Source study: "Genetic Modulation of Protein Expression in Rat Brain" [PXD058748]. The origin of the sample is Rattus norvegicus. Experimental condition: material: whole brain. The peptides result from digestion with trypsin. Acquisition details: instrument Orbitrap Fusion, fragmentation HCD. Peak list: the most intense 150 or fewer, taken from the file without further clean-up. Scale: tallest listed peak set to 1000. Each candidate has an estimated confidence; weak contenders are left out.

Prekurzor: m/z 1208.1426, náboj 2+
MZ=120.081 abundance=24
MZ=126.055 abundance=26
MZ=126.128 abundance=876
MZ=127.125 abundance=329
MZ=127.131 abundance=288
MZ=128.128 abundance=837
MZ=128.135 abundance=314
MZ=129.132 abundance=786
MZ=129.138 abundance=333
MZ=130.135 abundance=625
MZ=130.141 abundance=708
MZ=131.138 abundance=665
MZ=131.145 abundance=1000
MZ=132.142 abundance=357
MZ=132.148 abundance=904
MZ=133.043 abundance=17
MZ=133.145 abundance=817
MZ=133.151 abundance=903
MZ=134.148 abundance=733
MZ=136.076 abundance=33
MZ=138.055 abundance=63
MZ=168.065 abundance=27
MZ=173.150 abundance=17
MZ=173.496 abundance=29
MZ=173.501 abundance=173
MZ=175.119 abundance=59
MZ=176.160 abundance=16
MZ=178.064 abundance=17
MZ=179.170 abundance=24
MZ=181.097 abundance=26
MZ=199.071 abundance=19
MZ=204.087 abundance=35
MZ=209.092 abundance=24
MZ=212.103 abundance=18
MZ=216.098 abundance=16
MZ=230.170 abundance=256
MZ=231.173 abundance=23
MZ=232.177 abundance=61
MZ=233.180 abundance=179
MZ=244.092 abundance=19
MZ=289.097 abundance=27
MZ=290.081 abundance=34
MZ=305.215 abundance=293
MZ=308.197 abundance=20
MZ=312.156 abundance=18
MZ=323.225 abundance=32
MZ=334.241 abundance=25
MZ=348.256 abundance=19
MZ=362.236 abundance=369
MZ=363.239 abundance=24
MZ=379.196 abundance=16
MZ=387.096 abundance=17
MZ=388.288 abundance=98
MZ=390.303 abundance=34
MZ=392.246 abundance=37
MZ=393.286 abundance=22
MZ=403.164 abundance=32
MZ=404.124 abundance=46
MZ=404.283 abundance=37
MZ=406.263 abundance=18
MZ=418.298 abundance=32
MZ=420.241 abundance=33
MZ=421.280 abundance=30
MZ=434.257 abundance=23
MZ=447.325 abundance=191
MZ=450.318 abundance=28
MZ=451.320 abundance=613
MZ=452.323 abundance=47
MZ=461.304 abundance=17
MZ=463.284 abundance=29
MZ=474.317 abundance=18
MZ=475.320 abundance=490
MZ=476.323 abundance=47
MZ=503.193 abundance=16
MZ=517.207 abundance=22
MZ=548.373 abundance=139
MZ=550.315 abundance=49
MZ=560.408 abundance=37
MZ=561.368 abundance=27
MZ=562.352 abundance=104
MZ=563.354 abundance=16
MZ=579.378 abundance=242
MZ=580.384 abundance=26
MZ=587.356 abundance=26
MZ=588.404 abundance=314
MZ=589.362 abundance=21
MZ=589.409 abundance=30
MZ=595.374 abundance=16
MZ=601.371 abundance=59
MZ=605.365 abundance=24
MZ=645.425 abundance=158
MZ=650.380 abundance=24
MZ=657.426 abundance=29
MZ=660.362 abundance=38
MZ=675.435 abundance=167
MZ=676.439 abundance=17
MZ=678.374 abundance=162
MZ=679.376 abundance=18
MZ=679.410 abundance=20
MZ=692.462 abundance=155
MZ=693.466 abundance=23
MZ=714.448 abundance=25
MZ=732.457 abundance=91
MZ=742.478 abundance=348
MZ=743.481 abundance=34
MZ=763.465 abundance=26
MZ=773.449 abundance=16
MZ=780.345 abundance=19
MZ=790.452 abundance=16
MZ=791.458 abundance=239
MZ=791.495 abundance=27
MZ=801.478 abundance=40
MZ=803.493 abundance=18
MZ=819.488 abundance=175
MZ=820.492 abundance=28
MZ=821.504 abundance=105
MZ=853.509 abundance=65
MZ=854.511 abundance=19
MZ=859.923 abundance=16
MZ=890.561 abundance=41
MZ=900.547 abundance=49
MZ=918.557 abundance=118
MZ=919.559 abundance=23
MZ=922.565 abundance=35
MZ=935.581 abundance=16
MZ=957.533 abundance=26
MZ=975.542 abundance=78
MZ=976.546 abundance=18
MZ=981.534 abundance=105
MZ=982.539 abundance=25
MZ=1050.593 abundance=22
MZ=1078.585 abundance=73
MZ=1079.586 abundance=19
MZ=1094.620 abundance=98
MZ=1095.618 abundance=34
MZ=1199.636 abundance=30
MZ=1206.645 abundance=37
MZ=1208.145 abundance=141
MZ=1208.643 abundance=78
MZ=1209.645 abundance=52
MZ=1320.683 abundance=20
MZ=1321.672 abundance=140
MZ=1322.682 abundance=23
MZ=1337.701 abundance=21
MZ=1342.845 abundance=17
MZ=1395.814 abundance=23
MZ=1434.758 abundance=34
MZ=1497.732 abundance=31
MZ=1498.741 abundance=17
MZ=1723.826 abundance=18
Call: [TMTpro]-GIISGSVC[Carbamidomethyl]QDLC[Carbamidomethyl]ELQK[TMTpro]
Confidence: 0.99
Elemental formula: C90[13C]14H177N23[15N]4O33S2 | Calculated monoisotopic mass: 2414.2795 Da | Precursor mass error: -3.6 ppm | Backbone bonds with an ion: 14 of 15 | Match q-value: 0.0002
What each peak is:
126.128: reporter ion
127.125: reporter ion
127.131: reporter ion
128.128: reporter ion
128.135: reporter ion
129.132: reporter ion
129.138: reporter ion
130.135: reporter ion
130.141: reporter ion
131.138: reporter ion
131.145: reporter ion
132.142: reporter ion
132.148: reporter ion
133.043: C(cam) immonium
133.145: reporter ion
133.151: reporter ion
134.148: reporter ion
216.098: internal QD-CO
244.092: internal QD
289.097: internal C[Carbamidomethyl]Q
290.081: internal C[Carbamidomethyl]E
305.215: whole tag
334.241: a(1)
362.236: b(1)
363.239: b(1) M+1
403.164: internal LC[Carbamidomethyl]E
404.124: internal C[Carbamidomethyl]QD
447.325: a(2)
451.320: y(1)
452.323: y(1) M+1
475.320: b(2)
476.323: b(2) M+1
503.193: internal VC[Carbamidomethyl]QD
517.207: internal C[Carbamidomethyl]QDL
560.408: a(3)
561.368: y(2)-H2O
562.352: y(2)-NH3
563.354: y(2)-NH3 M+1
579.378: y(2)
580.384: y(2) M+1
588.404: b(3)
589.409: b(3) M+1
657.426: b(4)-H2O
675.435: b(4)
676.439: b(4) M+1
692.462: y(3)
693.466: y(3) M+1
714.448: b(5)-H2O
732.457: b(5)
791.495: a(6)
801.478: b(6)-H2O
803.493: y(4)-H2O
819.488: b(6)
820.492: b(6) M+1
821.504: y(4)
890.561: a(7)
900.547: b(7)-H2O
918.557: b(7)
919.559: b(7) M+1
981.534: y(5)
982.539: y(5) M+1
1050.593: a(8)
1078.585: b(8)
1079.586: b(8) M+1
1094.620: y(6)
1095.618: y(6) M+1
1199.636: precursor-NH3(2+)
1208.145: precursor(2+)
1208.643: precursor(2+) M+1
1320.683: y(8)-NH3
1321.672: b(10)
1322.682: b(10) M+1
1337.701: y(8)
1434.758: b(11)
1497.732: y(9)
1498.741: y(9) M+1
1723.826: b(13)